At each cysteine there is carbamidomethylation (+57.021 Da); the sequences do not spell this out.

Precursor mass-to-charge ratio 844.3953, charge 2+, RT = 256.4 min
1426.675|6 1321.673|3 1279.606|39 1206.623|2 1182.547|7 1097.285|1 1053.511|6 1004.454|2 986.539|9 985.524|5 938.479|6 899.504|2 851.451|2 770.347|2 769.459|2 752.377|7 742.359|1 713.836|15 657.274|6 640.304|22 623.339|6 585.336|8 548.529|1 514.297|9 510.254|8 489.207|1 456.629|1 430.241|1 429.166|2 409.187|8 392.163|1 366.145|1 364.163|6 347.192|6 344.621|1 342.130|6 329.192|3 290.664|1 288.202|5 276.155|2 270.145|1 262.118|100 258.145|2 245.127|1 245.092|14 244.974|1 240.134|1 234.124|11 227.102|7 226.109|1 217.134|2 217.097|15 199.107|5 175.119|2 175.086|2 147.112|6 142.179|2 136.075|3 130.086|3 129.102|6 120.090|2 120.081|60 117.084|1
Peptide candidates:
1) FNFPEDSVEIYAEK 99%
PTMs: none | Chemical formula: C78H110N16O26 | Calculated monoisotopic mass: 1686.7777 Da | Explained intensity: 80% | Backbone bonds with an ion: 12 of 13 | From protein: 30S ribosomal protein S3, chloroplastic (TRIADDRAFT_38207, B3S7B3)
Assignments: [(147.11, "y1"), (276.16, "y2"), (347.19, "y3"), (510.25, "y4"), (623.34, "y5"), (752.38, "y6"), (851.45, "y7"), (938.48, "y8"), (1053.51, "y9"), (1182.55, "y10"), (1279.61, "y11"), (640.30, "y11^2"), (1426.68, "y12"), (713.84, "y12^2"), (262.12, "b2"), (409.19, "b3"), (129.10, "y1-H2O"), (130.09, "y1-NH3"), (258.15, "y2-H2O"), (245.09, "b2-NH3"), (392.16, "b3-NH3"), (489.21, "b4-NH3"), (234.12, "a2"), (199.11, "internal PE-CO"), (217.13, "internal FP-CO"), (227.10, "internal PE"), (245.13, "internal FP"), (342.13, "internal PED"), (657.27, "internal PEDSVE"), (120.08, "Imm-F"), (136.08, "Imm-Y")]

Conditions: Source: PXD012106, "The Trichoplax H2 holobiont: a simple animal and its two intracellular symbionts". Source species: Trichoplax sp. H2. Conditions of this sample: material: whole animals. The protease used was trypsin. Precursors were fragmented using HCD; instrument: Q Exactive.